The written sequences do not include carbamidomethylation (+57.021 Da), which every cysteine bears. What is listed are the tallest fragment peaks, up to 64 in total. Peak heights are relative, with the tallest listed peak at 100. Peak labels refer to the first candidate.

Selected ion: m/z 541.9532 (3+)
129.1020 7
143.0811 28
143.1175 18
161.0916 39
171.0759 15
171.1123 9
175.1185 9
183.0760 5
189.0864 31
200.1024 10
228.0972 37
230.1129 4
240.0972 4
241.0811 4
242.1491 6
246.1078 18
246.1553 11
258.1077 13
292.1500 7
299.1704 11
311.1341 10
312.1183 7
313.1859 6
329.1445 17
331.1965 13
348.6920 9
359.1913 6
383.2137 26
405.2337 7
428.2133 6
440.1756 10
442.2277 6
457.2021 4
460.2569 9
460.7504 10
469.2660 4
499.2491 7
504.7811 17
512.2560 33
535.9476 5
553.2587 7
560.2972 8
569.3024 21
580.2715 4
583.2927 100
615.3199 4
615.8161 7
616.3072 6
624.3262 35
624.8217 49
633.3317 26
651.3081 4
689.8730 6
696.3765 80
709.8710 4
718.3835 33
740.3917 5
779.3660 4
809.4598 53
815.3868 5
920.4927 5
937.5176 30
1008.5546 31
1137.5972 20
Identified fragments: 175.1185 y1 | 246.1553 y2 | 383.2137 y3 | 512.2560 y4 | 583.2927 y5 | 292.1500 y5++ | 696.3765 y6 | 348.6920 y6++ | 809.4598 y7 | 405.2337 y7++ | 937.5176 y8 | 469.2660 y8++ | 1008.5546 y9 | 504.7811 y9++ | 1137.5972 y10 | 569.3024 y10++ | 633.3317 y11++ | 689.8730 y12++ | 718.3835 y13++ | 189.0864 b2 | 246.1078 b3 | 359.1913 b4 | 815.3868 b8 | 920.4927 y8-NH3 | 460.2569 y8-H2O++ | 460.7504 y8-NH3++ | 560.2972 y10-H2O++ | 624.3262 y11-H2O++ | 624.8217 y11-NH3++ | 709.8710 y13-NH3++ | 171.0759 b2-H2O | 228.0972 b3-H2O | 161.0916 a2 | 331.1965 a4 | 535.9476 prec-H2O+++ | 143.1175 int GL-CO | 171.1123 int GL | 200.1024 int AQ | 230.1129 int QE-CO | 240.0972 int QE-H2O | 242.1491 int LQ | 258.1077 int QE | 299.1704 int GLQ | 311.1341 int QEA-H2O | 313.1859 int AQL | 329.1445 int QEA | 428.2133 int GLQE | 442.2277 int LQEA | 457.2021 int QEAQ
Leading candidate: STGLQEAQLLAEHAR, near certain, 99%
Chemical formula: C68H114N22O24 | Backbone bonds with an ion: 13 of 14 | Protein match: pH-regulated antigen PRA1 (PRA1, P87020) | Location: 56-70 | Residues whose order the peaks leave open: S1-T2

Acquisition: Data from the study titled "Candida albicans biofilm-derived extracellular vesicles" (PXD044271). Biological source: Candida albicans. Sample conditions: strain: SC5314; material: biofilm-derived extracellular vesicles; medium: RPMI 1640 with HEPES; time: 48 h biofilm growth. The digestion used trypsin. Instrument | Q Exactive HF.